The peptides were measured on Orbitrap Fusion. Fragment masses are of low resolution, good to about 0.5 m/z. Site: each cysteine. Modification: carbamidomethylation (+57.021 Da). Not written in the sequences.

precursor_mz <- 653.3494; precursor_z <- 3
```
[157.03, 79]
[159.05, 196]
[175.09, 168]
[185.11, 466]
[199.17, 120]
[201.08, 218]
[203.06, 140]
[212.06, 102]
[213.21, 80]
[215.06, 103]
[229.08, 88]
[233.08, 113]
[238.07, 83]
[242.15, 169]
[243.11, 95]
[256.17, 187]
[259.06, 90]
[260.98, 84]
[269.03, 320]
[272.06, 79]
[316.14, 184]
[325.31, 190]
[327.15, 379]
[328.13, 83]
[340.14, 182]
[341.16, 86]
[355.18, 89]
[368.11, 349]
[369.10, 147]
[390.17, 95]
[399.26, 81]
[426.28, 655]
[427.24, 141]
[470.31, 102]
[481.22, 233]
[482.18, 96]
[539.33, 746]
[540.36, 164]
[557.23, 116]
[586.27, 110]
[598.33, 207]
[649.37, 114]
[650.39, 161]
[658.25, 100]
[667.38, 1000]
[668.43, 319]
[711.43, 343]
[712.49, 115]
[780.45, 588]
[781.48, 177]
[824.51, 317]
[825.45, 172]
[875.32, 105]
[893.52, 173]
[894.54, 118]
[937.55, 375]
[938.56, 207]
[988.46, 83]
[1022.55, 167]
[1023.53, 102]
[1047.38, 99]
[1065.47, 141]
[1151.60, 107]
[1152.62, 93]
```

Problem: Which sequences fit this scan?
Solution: TTMAGLTMEELIQLVAAR[Label:13C(6)15N(4)]
Match probability: 99%

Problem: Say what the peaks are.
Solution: 175.09: a2+; 185.11: y1+; 203.06: b2+; 256.17: y2+; 316.14: b3-H2O+; 327.15: y3+; 426.28: y4+; 427.24: y4+ M+1; 539.33: y5+; 540.36: y5+ M+1; 557.23: b6-H2O+; 649.37: y6-H2O+; 650.39: y6-NH3+; 658.25: b7-H2O+; 667.38: y6+; 668.43: y6+ M+1; 780.45: y7+; 781.48: y7+ M+1; 893.52: y8+; 894.54: y8+ M+1; 1022.55: y9+; 1023.53: y9+ M+1; 1047.38: b10-H2O+; 1065.47: b10+; 1151.60: y10+; 1152.62: y10+ M+1

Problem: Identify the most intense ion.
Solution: The ion y6+ gives the peak at m/z 667.38; it corresponds to the last 6 residues (QLVAAR), charge 1+.